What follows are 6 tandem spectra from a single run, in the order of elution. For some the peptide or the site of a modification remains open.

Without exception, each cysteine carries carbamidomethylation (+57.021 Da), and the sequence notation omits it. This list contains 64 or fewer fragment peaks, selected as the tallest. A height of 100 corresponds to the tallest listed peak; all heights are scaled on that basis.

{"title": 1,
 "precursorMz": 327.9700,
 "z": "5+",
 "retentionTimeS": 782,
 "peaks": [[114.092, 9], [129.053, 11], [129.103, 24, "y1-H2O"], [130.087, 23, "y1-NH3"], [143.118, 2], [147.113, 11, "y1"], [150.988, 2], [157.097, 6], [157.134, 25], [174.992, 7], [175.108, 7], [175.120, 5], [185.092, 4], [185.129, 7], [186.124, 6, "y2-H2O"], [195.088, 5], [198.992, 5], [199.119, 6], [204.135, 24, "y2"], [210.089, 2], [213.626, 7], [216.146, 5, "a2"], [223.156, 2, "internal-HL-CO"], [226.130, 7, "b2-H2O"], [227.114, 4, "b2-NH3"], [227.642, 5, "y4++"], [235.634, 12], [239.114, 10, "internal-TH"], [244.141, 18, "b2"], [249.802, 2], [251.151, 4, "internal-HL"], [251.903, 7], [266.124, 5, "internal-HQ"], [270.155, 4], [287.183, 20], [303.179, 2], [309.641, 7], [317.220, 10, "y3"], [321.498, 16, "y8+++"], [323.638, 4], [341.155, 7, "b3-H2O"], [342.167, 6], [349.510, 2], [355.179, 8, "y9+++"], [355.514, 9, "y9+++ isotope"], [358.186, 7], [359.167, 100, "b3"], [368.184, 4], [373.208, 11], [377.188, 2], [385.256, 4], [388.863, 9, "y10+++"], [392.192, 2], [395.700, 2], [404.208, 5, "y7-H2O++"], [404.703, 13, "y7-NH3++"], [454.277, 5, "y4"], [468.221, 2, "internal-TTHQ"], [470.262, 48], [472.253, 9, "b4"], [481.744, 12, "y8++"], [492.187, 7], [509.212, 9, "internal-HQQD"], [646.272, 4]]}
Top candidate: RSDLTTHQQDHLGK
ID confidence: 99%
Mods: none
Molecular formula: C67H110N24O24
Matched intensity: 57%
Order not fixed by the main ion series: R1-S2, H7-D10

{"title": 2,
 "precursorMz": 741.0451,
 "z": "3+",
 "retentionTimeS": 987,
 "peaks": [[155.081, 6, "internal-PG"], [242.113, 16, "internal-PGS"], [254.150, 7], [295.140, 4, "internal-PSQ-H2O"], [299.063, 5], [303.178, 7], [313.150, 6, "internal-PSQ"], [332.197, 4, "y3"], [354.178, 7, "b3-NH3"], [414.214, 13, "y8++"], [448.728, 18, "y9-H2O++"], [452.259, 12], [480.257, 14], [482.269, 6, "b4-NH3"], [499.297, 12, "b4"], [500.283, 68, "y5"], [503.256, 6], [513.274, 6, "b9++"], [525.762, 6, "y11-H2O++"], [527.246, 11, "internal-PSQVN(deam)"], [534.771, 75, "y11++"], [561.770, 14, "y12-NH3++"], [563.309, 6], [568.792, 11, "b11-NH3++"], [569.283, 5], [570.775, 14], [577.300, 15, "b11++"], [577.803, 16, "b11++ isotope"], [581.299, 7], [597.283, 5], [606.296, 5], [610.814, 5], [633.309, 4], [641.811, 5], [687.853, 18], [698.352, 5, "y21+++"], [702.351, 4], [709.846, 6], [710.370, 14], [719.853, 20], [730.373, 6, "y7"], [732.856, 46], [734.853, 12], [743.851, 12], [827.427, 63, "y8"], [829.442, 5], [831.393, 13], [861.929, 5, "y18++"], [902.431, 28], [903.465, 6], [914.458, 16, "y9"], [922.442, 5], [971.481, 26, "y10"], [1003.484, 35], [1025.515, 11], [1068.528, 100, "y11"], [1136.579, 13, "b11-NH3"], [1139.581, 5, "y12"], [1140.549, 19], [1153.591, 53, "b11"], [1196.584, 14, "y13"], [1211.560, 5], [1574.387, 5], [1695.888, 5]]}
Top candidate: KNQKPSQVN(deam)GAPGSPTEPAGQK
ID confidence: 80%
Next best: KNQKPSQ(deam)VNGAPGSPTEPAGQK, probability 10%
The peaks do not settle the modification site.
Apparently also in the isolation window: VTAAHTAEAQAEAGR (2+, m/z 741.87): y3 = 303.178, b5 = 480.257, y5 = 503.256, y7 = 702.351, y8 = 831.393, y9 = 902.431, y10 = 1003.484

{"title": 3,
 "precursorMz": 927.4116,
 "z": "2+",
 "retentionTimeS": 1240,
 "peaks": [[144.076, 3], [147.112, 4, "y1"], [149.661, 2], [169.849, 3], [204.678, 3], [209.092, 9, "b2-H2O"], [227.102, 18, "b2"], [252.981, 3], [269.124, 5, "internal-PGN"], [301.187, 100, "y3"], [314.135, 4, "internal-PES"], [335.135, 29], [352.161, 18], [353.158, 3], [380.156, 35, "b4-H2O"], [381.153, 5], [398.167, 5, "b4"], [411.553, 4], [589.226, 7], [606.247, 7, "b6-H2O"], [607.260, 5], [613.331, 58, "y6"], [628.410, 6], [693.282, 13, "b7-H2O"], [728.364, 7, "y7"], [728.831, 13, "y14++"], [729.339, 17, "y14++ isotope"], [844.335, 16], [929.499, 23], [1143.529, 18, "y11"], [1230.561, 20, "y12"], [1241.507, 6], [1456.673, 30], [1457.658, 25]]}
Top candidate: EPGNPESSAQEDPSQPGK
ID confidence: 90%
Mods: none
Molecular formula: C75H116N22O33
Matched intensity: 64%
Order not fixed by the main ion series: E1-P2, G3-N4, P5-E6, S8-E11, P13-Q15, P16-G17

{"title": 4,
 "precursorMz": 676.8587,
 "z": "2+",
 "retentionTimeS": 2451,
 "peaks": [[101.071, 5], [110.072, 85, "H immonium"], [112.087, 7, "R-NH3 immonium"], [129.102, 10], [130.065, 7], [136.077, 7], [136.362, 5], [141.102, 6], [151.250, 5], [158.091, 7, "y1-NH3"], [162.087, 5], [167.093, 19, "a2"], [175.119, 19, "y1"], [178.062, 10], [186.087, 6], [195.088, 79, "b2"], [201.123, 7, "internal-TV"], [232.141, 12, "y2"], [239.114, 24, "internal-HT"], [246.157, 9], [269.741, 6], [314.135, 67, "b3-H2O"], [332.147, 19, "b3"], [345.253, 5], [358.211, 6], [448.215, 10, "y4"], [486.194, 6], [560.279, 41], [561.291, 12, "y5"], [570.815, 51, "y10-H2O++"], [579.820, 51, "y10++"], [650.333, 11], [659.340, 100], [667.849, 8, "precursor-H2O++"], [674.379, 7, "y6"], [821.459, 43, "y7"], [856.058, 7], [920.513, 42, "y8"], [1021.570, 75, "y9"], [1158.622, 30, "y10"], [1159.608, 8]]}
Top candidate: GHHTVFLLSEGR
ID confidence: 99%
Mods: none
Molecular formula: C60H93N19O17
Matched intensity: 72%
Order not fixed by the main ion series: G1-H2, S9-E10

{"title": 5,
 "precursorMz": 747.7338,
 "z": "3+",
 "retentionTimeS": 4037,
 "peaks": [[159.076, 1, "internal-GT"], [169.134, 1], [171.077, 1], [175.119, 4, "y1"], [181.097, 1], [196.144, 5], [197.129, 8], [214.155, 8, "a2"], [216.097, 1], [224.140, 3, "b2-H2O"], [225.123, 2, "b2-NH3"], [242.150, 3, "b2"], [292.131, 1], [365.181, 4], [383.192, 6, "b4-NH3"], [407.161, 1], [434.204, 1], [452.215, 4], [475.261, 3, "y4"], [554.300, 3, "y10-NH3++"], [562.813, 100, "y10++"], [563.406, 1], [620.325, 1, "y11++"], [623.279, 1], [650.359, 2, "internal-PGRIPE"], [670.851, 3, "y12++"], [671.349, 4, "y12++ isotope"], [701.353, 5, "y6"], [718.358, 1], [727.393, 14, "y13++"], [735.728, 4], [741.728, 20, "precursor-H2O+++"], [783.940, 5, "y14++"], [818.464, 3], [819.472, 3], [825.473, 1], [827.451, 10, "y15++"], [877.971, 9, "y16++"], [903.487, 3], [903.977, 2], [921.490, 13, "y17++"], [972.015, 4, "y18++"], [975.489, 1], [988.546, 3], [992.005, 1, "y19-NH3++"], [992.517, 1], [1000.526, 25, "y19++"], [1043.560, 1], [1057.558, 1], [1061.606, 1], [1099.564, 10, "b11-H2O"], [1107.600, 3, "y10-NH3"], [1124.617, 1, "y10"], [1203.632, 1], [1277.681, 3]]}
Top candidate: QLGTSTSILTDPGRIPEQATR
ID confidence: 99%
Mods: none
Molecular formula: C94H161N29O34
Matched intensity: 81%
Order not fixed by the main ion series: Q1-L2, P12-I15, P16-E17, Q18-T20

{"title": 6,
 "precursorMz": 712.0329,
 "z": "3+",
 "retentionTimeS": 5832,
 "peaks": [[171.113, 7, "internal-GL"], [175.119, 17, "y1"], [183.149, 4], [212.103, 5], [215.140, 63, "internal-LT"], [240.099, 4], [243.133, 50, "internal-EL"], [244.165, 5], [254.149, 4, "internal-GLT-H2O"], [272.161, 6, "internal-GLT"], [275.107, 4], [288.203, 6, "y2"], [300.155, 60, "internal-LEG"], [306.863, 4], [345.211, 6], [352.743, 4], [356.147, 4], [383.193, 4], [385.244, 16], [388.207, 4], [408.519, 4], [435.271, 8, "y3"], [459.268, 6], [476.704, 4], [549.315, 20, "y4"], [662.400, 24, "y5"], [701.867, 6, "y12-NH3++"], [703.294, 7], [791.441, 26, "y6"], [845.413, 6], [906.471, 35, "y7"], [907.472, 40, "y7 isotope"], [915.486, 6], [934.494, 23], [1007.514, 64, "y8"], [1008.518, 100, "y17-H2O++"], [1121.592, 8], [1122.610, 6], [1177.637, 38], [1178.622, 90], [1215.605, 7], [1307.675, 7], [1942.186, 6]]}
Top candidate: VELESRLEGLTDEINFLR selected as M+1
ID confidence: 75%
Next best: VELESR(cit)LEGLTDEINFLR, probability 15%

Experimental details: Species sampled: Homo sapiens. Proteins were subjected to digestion with trypsin. Fragmented using HCD.